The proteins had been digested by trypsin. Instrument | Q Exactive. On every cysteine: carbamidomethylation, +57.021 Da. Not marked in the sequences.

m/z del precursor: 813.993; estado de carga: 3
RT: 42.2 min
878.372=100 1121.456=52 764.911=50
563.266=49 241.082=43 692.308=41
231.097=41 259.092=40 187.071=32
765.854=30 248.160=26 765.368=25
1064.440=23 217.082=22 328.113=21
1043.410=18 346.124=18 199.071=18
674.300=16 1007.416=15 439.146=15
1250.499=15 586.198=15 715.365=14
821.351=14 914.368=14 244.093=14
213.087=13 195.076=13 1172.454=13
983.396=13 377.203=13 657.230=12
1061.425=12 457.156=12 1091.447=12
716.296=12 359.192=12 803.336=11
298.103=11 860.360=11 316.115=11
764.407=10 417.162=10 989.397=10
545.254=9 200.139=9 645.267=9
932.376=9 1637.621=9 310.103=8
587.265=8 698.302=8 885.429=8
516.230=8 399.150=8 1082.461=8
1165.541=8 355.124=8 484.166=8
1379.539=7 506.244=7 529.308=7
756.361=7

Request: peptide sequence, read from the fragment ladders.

A neutral mass of 2438.957 Da follows from the precursor at m/z 813.993 with charge 3+.

y series, C-terminal end first, starting from the mass of water plus a proton (19.018):
y2 248.160: +229.142 = possibly K + T
y3 377.203: +129.043 = E
y4 506.244: +129.041 = E
y5 563.266: +57.022 = G
y6 692.308: +129.042 = E
y7 821.351: +129.043 = E
y8 878.372: +57.021 = G
y9 1007.416: +129.044 = E
y10 1064.440: +57.024 = G
y11 1121.456: +57.016 = G
y12 1250.499: +129.043 = E
y13 1379.539: +129.040 = E
y15 1637.621: +258.082 = a mass that would fit E + E
MH+ - last y ion: 802.34 = an unresolved gap

b series, N-terminal residue first, counted from a proton (1.007):
b2 259.092: +258.085 = a mass that would fit E + E
b3 346.124: +87.032 = S
b 803.336: +457.212 = an unresolved gap
b 932.376: +129.040 = E
b 1061.425: +129.049 = E

Putting the steps together: [258.085 Da]S[457.212 Da]EEEEGGEGEEGEE[229.142 Da]. This is not a full sequence.

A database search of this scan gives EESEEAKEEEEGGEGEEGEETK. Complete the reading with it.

258.085 Da is EE, whose residues add up to 258.085.
457.212 Da is EEAK, whose residues add up to 457.217.
229.142 Da is TK, whose residues add up to 229.143.
The whole peptide comes to 2438.957 Da, against 2438.957 measured.

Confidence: 99%
Assignments: 248.160 y2; 377.203 y3; 506.244 y4; 563.266 y5; 692.308 y6; 821.351 y7; 878.372 y8; 1007.416 y9; 1064.440 y10; 1121.456 y11; 1250.499 y12; 1379.539 y13; 1637.621 y15; 983.396 y18++; 1091.447 y20++; 259.092 b2; 346.124 b3; 803.336 b7; 932.376 b8; 1061.425 b9; 359.192 y3-H2O; 545.254 y5-H2O; 674.300 y6-H2O; 860.360 y8-H2O; 989.397 y9-H2O; 241.082 b2-H2O; 328.113 b3-H2O; 457.156 b4-H2O; 586.198 b5-H2O; 657.230 b6-H2O; 914.368 b8-H2O; 1043.410 b9-H2O; 1172.454 b10-H2O; 231.097 a2; 187.071 int. EG; 199.071 int. ES-H2O; 200.139 int. AK; 217.082 int. ES; 244.093 int. EGG; 298.103 int. EEG-H2O; 316.115 int. EEG; 417.162 int. SEEA; 516.230 int. KEEE